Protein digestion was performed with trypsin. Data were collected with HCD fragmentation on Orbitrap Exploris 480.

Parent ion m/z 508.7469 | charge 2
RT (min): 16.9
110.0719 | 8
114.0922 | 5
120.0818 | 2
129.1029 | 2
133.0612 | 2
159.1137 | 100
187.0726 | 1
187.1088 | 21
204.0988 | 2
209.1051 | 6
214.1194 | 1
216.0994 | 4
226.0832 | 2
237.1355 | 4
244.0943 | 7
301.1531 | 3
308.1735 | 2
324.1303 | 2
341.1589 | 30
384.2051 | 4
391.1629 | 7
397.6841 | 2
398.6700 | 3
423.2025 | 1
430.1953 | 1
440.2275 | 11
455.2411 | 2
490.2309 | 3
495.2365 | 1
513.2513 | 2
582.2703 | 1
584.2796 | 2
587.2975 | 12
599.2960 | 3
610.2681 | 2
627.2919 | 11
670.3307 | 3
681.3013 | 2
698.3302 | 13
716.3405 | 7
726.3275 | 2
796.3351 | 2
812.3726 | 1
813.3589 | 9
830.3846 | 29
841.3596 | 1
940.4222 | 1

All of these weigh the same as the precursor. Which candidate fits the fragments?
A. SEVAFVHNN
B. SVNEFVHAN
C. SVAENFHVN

Selected: B, SVNEFVHAN. b and y ion matches: 1 for A, 10 for B and 3 for C.

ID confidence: secure
Peak annotations: imm(H) at 110.0719 | imm(F) at 120.0818 | y1+ at 133.0612 | a2+ at 159.1137 | y2-NH3+ at 187.0726 | b2+ at 187.1088 | y2+ at 204.0988 | internal HA at 209.1051 | internal VN at 214.1194 | internal NE-CO at 216.0994 | internal NE-H2O at 226.0832 | internal VH at 237.1355 | internal NE at 244.0943 | b3+ at 301.1531 | internal VHA at 308.1735 | y3-NH3+ at 324.1303 | y3+ at 341.1589 | internal FVH at 384.2051 | internal NEF at 391.1629 | y4-NH3+ at 423.2025 | b4+ at 430.1953 | y4+ at 440.2275 | internal FVHA at 455.2411 | internal VNEF at 490.2309 | internal EFVH at 513.2513 | y5+ at 587.2975 | y6-H2O+ at 698.3302 | y6+ at 716.3405 | y7-H2O+ at 812.3726 | y7-NH3+ at 813.3589 | y7+ at 830.3846